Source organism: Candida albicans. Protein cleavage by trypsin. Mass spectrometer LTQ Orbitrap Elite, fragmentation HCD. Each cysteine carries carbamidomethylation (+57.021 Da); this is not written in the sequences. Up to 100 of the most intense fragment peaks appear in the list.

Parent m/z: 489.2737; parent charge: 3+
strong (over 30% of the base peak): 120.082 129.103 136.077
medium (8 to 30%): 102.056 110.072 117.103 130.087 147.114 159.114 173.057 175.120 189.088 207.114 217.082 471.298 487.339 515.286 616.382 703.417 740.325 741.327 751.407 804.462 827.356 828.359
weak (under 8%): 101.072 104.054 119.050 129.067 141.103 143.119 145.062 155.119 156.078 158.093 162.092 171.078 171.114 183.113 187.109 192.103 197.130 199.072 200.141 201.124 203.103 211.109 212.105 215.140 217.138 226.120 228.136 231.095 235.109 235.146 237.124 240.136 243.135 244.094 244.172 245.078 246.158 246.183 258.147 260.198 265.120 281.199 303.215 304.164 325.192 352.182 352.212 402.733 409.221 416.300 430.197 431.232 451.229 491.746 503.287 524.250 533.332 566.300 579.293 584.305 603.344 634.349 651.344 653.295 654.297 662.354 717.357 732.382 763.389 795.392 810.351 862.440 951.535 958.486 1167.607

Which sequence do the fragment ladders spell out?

The precursor sits at m/z 489.2737 with charge 3+, so the neutral mass is 1464.799 Da.

y series | from C-terminus | start H2O + H+ (19.018):
y1 175.120: +156.102 = R
y2 303.215: +128.095 = K
y3 416.300: +113.085 = L/I
y4 487.339: +71.039 = A
y5 616.382: +129.043 = E
y6 703.417: +87.035 = S
y7 804.462: +101.045 = T
y8 951.535: +147.073 = F
y10 1167.607: +216.072 = a mass that would fit D + T, or E + S
Mass difference, last y ion to MH+: 298.20 = a stretch that the mass alone does not identify

The b series goes from the N-terminus, and its starting value is a proton (1.007):
b2 200.141: +199.134 = a mass that would fit A + K
b(n) 515.286: +315.145 = a stretch that the mass alone does not identify
b(n) 662.354: +147.068 = F

From b 200.141, y 1167.607 and the neutral mass: 99.07 = V

Putting the steps together: <199.134>V<216.072>FTSEALKR. This is not a full sequence. L is written for L/I.

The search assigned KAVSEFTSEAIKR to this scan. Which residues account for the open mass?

KA weighs 199.132, for the gap of 199.134.
SE weighs 216.075, for the gap of 216.072.
The whole peptide comes to 1464.794 Da, against 1464.799 measured.

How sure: 0.99
What each peak is:
| m/z | ion |
|---|---|
| 102.056 | imm(E) |
| 120.082 | imm(F) |
| 141.103 | b3-H2O²⁺ |
| 158.093 | y1-NH3 |
| 175.120 | y1 |
| 183.113 | b2-NH3 |
| 200.141 | b2 |
| 244.172 | y4²⁺ |
| 258.147 | b5²⁺ |
| 281.199 | b3-H2O |
| 303.215 | y2 |
| 352.212 | y6²⁺ |
| 402.733 | y7²⁺ |
| 416.300 | y3 |
| 487.339 | y4 |
| 515.286 | b5 |
| 584.305 | y10²⁺ |
| 616.382 | y5 |
| 662.354 | b6 |
| 703.417 | y6 |
| 804.462 | y7 |
| 951.535 | y8 |
| 1167.607 | y10 |